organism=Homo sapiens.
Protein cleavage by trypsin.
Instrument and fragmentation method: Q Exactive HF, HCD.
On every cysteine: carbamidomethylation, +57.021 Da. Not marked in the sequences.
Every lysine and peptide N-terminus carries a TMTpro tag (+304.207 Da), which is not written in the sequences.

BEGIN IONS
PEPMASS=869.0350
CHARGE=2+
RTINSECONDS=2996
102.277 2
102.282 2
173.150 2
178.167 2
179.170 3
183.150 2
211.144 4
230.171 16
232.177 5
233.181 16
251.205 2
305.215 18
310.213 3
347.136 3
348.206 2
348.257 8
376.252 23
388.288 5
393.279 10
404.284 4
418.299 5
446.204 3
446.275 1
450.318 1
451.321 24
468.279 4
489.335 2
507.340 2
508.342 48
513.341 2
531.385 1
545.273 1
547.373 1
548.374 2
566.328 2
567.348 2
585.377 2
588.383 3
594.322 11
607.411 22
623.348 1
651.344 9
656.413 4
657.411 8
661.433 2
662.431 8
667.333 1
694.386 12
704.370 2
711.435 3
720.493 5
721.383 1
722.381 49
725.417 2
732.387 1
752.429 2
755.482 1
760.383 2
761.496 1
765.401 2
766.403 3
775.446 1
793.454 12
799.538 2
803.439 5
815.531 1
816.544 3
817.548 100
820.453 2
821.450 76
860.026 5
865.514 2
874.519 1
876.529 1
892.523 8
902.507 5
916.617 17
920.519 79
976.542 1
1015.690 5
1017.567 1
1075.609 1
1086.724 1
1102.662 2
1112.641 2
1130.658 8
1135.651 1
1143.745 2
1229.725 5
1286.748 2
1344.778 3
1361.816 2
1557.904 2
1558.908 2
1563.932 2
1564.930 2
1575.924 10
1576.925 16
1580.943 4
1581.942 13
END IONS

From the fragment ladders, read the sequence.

Precursor at m/z 869.0350 and 2+, hence neutral mass 1736.055 Da.

From a start of water plus a proton (19.018), the y ions read from the C-terminal end:
y1 451.321: +432.303 = K(+304.21)
y2 508.342: +57.021 = G
y3 607.411: +99.069 = V
y4 720.493: +113.082 = L/I
y5 817.548: +97.055 = P
y6 916.617: +99.069 = V
y7 1015.690: +99.073 = V
y8 1086.724: +71.034 = A
y9 1143.745: +57.021 = G
y 1361.816: +218.071 = a mass that would fit A + M(+15.99), or M + S
Step from the final y ion to the whole peptide (MH+): 375.25 = A with the terminal +304.21

Start at 1.007 (a proton) and follow the b series from the N-terminus:
b1 376.252: +375.245 = A with the terminal +304.21
b 594.322: +218.070 = a mass that would fit A + M(+15.99), or M + S
b 651.344: +57.022 = G
b 722.381: +71.037 = A
b 821.450: +99.069 = V
b 920.519: +99.069 = V
b 1017.567: +97.048 = P
b 1130.658: +113.091 = L/I
b 1229.725: +99.067 = V
b 1286.748: +57.023 = G
Last b -> MH+ - H2O (whole peptide): 432.30 = K(+304.21)

What the steps support is A[218.070]GAVVPLVGK; they leave the rest open. L stands for leucine or isoleucine, which have the same mass.

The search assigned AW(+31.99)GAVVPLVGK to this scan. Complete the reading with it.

218.070 Da is W(+31.99), whose residues add up to 218.069.
Total: 1736.048 Da calculated, 1736.055 Da from the precursor.

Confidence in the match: high, 90%
Ion assignments: 817.55 is y5; 920.52 is b6; 821.45 is b5; 722.38 is b4; 508.34 is y2; 451.32 is y1; 376.25 is b1; 607.41 is y3; 305.22 is whole tag; 916.62 is y6; 793.45 is a5; 694.39 is a4; 594.32 is b2; 651.34 is b3; 892.52 is a6; 348.26 is a1; 1130.66 is b8; 860.03 is prec-H2O++; 1229.73 is b9; 902.51 is b6-H2O; 720.49 is y4; 803.44 is b5-H2O; 1015.69 is y7; 211.14 is int(PL); 446.20 is int(W(+31.99)GAV); 347.14 is int(W(+31.99)GA); 310.21 is int(VPL); 1344.78 is y10-NH3; 183.15 is int(PL-CO); 566.33 is a2; 1143.75 is y9; 704.37 is b4-H2O; 1102.66 is a8; 1361.82 is y10; 1286.75 is b10; 1112.64 is b8-H2O; 623.35 is a3; 1017.57 is b7; 1086.72 is y8